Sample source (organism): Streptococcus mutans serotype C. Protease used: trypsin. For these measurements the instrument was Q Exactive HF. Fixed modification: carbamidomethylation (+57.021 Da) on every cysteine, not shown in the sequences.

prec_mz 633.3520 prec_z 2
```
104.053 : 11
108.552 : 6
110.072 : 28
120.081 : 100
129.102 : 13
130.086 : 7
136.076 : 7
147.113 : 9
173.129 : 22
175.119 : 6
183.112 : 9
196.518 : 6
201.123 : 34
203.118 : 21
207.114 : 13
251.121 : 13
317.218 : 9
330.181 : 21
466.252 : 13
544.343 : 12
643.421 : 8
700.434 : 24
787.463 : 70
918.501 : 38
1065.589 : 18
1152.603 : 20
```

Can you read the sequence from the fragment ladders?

Converting the precursor at m/z 633.3520 (2+) to neutral mass gives 1264.689 Da.

Take water plus a proton (19.018) as the start and read the y series from the C-terminus:
y1 147.113: +128.095 = K
y3 317.218: +170.105 = tentatively A + V, or G + L/I, order unknown
y5 544.343: +227.125 = tentatively A + R, or L/I + N, or Q + V, order unknown
y6 643.421: +99.078 = V
y7 700.434: +57.013 = G
y8 787.463: +87.029 = S
y9 918.501: +131.038 = M
y10 1065.589: +147.088 = F
y11 1152.603: +87.014 = S
From: last y ion; to: whole peptide (MH+); difference: 113.09 = L/I

Putting the steps together: LSFMSGV{227.125}{170.105}K. This is not a full sequence. Leu and Ile weigh the same, so both are written L.

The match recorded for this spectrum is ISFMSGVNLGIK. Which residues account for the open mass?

227.125: NL, 227.127 by calculation
170.105: GI, 170.106 by calculation
The peptide's calculated mass is 1264.685 Da.

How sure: confident, 99%
Assignments: 147.113 y1; 317.218 y3; 544.343 y5; 643.421 y6; 700.434 y7; 787.463 y8; 918.501 y9; 1065.589 y10; 1152.603 y11; 201.123 b2; 129.102 y1-18; 130.086 y1-17; 183.112 b2-18; 330.181 b3-18; 173.129 a2; 104.053 M immonium; 120.081 F immonium